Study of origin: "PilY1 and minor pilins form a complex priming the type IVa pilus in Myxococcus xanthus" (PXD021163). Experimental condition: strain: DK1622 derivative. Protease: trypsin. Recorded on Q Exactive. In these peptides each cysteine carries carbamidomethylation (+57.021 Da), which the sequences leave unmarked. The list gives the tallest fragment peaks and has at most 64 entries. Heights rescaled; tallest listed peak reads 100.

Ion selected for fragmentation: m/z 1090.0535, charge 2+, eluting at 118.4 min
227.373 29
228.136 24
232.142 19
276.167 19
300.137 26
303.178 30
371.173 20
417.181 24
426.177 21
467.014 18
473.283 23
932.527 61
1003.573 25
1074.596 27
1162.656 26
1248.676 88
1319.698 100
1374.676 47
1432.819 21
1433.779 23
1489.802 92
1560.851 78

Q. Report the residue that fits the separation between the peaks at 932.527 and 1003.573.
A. The step is 71.046; alanine (A) has residue mass 71.037 and matches it.

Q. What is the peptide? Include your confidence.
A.
  GDFPMAAGLASSAAGFAALAVAGR - very high

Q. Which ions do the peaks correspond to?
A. 228.136: VAG internal, 232.142: y2, 300.137: PMA internal, 303.178: y3, 371.173: PMAA internal, 417.181: b4, 473.283: y5, 932.527: y10, 1003.573: y11, 1074.596: y12, 1248.676: y14, 1319.698: y15, 1432.819: y16, 1489.802: y17, 1560.851: y18

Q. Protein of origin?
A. diphosphomevalonate decarboxylase (mvaD, Q1D2F0), residues 97 to 120.

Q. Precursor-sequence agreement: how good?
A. Theoretical m/z = 1090.0519, thus error = +1.5 ppm.